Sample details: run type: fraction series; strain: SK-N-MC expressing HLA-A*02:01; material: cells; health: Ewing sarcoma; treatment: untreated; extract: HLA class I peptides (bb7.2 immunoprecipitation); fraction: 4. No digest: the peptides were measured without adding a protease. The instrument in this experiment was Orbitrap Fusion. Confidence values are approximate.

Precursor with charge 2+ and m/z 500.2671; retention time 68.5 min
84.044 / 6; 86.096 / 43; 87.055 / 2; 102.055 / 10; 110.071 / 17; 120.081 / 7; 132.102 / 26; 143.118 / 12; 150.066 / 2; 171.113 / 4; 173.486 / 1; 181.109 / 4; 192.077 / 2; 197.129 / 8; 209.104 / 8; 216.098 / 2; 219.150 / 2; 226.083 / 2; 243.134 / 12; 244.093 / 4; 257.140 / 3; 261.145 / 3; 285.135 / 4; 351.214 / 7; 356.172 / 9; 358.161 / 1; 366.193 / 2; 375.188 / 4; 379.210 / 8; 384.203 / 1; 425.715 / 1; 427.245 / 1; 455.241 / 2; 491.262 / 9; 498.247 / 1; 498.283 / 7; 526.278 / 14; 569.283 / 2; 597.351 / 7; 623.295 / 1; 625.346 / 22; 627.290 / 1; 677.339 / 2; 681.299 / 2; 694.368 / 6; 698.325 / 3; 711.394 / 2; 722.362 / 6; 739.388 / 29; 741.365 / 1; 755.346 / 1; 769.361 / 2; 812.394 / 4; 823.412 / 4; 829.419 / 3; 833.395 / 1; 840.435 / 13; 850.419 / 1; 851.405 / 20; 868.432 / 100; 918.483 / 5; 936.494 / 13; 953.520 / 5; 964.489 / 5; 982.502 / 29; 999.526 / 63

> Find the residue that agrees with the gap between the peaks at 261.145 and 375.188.
The difference is 114.043, which corresponds to asparagine (N), residue mass 114.043.

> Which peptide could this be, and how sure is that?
{"GLAHFVNEI": 0.99}

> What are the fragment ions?
132.102 [y1], 261.145 [y2], 375.188 [y3], 829.419 [y7], 171.113 [b2], 379.210 [b4], 526.278 [b5], 625.346 [b6], 739.388 [b7], 868.432 [b8], 243.134 [y2-H2O], 358.161 [y3-NH3], 812.394 [y7-NH3], 722.362 [b7-NH3], 850.419 [b8-H2O], 851.405 [b8-NH3], 425.715 [b8-H2O++], 143.118 [a2], 351.214 [a4], 498.283 [a5], 597.351 [a6], 711.394 [a7], 840.435 [a8], 491.262 [prec-H2O++], 999.526 [prec], 181.109 [internal AH-CO], 209.104 [internal AH], 216.098 [internal NE-CO], 226.083 [internal NE-H2O], 244.093 [internal NE], 257.140 [internal HF-CO], 285.135 [internal HF], 356.172 [internal AHF], 384.203 [internal HFV], 455.241 [internal AHFV], 498.247 [internal HFVN], 84.044 [immonium E-H2O], 86.096 [immonium L/I], 87.055 [immonium N], 102.055 [immonium E], 110.071 [immonium H], 120.081 [immonium F]

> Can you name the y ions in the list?
y1, y2, y3 and y7.

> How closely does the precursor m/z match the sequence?
The computed m/z is 500.2665; the error is therefore +1.1 ppm.